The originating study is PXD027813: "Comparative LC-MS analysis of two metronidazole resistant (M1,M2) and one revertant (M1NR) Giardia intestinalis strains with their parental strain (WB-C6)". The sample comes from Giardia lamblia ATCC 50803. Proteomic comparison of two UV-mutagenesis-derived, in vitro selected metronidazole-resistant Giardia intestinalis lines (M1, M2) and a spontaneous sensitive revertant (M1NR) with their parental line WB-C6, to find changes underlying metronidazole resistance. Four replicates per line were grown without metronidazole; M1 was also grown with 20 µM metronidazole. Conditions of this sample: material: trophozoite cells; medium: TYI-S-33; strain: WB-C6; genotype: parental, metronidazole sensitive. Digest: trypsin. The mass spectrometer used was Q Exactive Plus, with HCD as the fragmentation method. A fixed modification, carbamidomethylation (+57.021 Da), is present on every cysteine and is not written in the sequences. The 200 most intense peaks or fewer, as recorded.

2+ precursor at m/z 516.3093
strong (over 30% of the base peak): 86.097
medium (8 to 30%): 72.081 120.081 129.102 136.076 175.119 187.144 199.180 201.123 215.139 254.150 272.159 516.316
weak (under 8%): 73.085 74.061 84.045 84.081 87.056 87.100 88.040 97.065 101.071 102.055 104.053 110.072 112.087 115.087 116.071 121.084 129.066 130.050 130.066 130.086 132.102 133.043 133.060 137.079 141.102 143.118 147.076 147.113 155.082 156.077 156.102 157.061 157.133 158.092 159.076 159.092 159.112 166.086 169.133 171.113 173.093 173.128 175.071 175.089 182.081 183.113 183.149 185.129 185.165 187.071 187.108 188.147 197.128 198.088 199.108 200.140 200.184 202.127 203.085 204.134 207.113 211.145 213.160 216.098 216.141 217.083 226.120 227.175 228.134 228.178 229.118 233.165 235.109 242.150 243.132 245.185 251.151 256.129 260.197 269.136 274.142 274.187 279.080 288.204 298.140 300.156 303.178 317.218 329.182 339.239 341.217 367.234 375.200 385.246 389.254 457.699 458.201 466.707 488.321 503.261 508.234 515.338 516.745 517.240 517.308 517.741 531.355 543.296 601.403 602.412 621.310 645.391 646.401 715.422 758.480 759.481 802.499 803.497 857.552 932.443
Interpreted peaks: {"72.081": "immonium V", "73.085": "immonium V M+1", "74.061": "immonium T", "84.081": "immonium K-NH3", "86.097": "immonium L/I", "87.056": "immonium N", "87.100": "immonium L/I M+1", "129.102": "y(1)-H2O", "130.086": "y(1)-NH3", "147.076": "a(2)", "147.113": "y(1)", "157.061": "b(2)-H2O", "175.071": "b(2)", "187.108": "y(2)-NH3", "204.134": "y(2)", "256.129": "b(3)-H2O", "274.142": "b(3)", "317.218": "y(3)", "329.182": "internal INT", "385.246": "internal TLLG", "531.355": "y(5)", "645.391": "y(6)", "646.401": "y(6) M+1", "758.480": "y(7)", "759.481": "y(7) M+1", "857.552": "y(8)"}
Shortlist:
  SSVINTLLGK	secure, 99%
Calculated mass: 1030.6023 Da; Explained intensity: 38%; Backbone bonds with an ion: 7 of 9; Protein's organism: Giardia intestinalis; Residues the ladder does not order: T6-L7